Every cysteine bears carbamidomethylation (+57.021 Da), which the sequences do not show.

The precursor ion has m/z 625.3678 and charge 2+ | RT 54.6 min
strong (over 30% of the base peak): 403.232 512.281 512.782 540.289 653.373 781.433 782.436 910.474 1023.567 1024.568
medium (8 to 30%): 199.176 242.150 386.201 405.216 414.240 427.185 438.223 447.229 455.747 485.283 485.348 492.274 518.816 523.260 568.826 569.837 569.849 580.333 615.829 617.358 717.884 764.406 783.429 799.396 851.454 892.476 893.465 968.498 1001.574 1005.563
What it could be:
1. LLLEQIHLDR	confident
Modifications: none | Calculated mass: 1248.7190 Da | Bond coverage: 7 of 9 | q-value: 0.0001 | Measured neutral mass: 1248.721 Da
Identified fragments:
QI internal 242.15
y3-NH3 386.20
y3 403.23
y7-NH3++ 447.23
y7++ 455.75
y8++ 512.28
y8++ isotope 512.78
y4-NH3 523.26
y4 540.29
y9++ 568.83
b5-NH3 580.33
y5 653.37
y6-NH3 764.41
y6 781.43
y7 910.47
y8 1023.57
y8 isotope 1024.57

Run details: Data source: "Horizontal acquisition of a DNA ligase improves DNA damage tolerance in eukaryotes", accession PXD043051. Organism: Adineta vaga. Sample details: material: whole animal soluble protein extract. Proteins were subjected to digestion with trypsin. Data acquired on timsTOF Pro.